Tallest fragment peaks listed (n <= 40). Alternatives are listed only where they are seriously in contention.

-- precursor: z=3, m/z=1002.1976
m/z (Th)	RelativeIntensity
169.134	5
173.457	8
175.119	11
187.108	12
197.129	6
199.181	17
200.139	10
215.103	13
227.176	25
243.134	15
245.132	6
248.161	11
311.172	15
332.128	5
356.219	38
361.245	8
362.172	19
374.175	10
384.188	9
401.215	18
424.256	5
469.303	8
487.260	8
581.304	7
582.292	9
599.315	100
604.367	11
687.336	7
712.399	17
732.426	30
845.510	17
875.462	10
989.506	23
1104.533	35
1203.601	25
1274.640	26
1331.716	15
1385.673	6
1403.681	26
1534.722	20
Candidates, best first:
#1 DVFIGSDTMLVAPVNIGDNSLIGAGSVITK via the M+1 peak (confidence 90%)
Mods: none
Molecular formula: C132H219N33O44S
Intensity explained: 23%
Bond coverage: 8 of 29
Precursor neutral mass: 3003.571 Da (M+1 peak)
Residues whose order the peaks leave open: D1-V2, I4-I16, G17-L21, G23-A24, G25-V27, T29-K30
Peak labels: y2 (248.161), y3 (361.245), y6 (604.367), y8 (732.426), y9 (845.510), y14 (1331.716), b2 (215.103), b3 (362.172), a2 (187.108), int PVN (311.172), int PVNI (424.256)
Further peaks fit a co-eluting peptide: ILELMEAVDNYIPTPER, 2+, precursor 1002.01. Ions: y1 (175.119), b2 (227.176), b3 (356.219), y3 (401.215), b4 (469.303), y5 (599.315), y6 (712.399), y7 (875.462), y8 (989.506), y9 (1104.533), y10 (1203.601), y11 (1274.640), y12 (1403.681), y13 (1534.722)

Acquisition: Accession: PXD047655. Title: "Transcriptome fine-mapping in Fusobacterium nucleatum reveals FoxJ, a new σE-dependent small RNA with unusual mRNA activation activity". The sample was prepared from Fusobacterium nucleatum subsp. nucleatum ATCC 23726. Digestion: trypsin. Fragment spectra were generated by HCD and measured on Orbitrap Fusion.